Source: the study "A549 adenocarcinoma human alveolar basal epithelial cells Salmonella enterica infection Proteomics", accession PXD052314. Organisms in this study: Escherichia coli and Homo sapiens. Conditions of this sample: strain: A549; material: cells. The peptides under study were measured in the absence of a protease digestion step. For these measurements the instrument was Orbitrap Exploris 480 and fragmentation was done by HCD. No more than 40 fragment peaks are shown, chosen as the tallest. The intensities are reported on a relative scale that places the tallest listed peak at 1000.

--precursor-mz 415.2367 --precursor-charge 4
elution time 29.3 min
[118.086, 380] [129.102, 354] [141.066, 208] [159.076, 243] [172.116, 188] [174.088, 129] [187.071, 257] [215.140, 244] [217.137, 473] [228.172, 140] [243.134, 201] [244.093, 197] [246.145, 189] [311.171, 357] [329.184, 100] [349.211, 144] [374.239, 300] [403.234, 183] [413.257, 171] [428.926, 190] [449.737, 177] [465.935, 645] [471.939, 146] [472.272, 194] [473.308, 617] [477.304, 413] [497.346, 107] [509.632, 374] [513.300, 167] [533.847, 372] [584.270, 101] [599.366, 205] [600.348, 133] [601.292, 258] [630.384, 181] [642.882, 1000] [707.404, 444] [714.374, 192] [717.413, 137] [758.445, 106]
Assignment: MLESMIKKPRPTRA
Estimated probability: 99%
Chemical formula: C71H128N22O19S2 | Mass error: +0.6 ppm | Explained intensity: 39% | From protein: Pyruvate kinase PKM (PKM, P14618) | Position in protein: 330-343 | Taxon: Homo sapiens | Measured neutral mass: 1656.918 Da | Residues the ladder does not order: P9-A14
Identified fragments:
* 642.882 = y_11++
* 217.137 = a_2
* 707.404 = y_12++
* 477.304 = y_8++
* 509.632 = y_13+++
* 533.847 = y_9++
* 599.366 = y_10++
* 472.272 = y_12+++ isotope
* 428.926 = y_11+++
* 413.257 = y_7++
* 471.939 = y_12+++
* 349.211 = y_6++
Probable co-eluting peptide: ADGLVKVQ (2+), giving b_2 187.071, b_3 244.093, y_2 246.145, y_3 374.239, y_4 473.308, y_7 758.445